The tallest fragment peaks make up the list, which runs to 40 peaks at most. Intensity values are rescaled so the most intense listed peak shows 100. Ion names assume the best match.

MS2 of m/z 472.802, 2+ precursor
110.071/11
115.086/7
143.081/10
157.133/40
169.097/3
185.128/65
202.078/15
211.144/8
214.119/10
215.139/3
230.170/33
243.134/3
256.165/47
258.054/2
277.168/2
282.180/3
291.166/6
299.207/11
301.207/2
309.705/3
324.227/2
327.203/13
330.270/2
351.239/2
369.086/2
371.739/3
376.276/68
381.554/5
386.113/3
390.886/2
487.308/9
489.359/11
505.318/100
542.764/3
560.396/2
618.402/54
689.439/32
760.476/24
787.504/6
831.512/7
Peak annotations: 376.276 [y1]; 505.318 [y2]; 618.402 [y3]; 689.439 [y4]; 760.476 [y5]; 831.512 [y6]; 185.128 [b2]; 256.165 [b3]; 327.203 [b4]; 487.308 [y2-18]; 371.739 [y5-18^2]; 157.133 [a2]; 299.207 [a4]; 115.086 [int AA-28]; 143.081 [int AA]; 214.119 [int AAA]; 215.139 [int IE-28]; 243.134 [int IE]; 230.170 [intact tag]
Candidate peptides:
  LAAAIEK[TMT6plex] | medium
  LAAALEK[TMT6plex] | very low
These differ only by I and L, which have the same mass.

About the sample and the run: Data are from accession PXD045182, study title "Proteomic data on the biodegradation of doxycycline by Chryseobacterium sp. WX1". The analysed material came from Chryseobacterium sp. P567. Recorded for this sample: strain: WX1; material: cells; time: 24 h; medium: doxycycline degradation medium. The protease used was trypsin. Fragmentation: HCD; instrument: Orbitrap Exploris 480.